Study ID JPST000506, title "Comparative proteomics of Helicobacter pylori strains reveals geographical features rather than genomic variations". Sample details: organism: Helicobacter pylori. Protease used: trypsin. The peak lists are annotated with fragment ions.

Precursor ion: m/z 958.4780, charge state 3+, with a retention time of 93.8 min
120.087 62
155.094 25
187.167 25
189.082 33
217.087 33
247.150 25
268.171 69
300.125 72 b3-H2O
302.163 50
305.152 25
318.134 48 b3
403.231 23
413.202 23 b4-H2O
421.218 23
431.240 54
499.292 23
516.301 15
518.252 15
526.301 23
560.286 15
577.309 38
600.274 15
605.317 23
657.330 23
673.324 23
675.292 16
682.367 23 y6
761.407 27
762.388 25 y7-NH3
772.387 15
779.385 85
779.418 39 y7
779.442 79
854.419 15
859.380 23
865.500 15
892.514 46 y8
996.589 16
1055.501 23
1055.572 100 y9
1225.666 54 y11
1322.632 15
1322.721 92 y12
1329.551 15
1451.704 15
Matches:
- SETILEEGMVFSVEPGIYIPGFFGVR - 0.90
Formula: C134H201N29O39S
Bond coverage: 7 of 25
Taxon: Helicobacter pylori
Measured neutral mass: 2872.412 Da
Order not fixed by the main ion series: S1-T3, I4-E14, G16-I17, G21-R26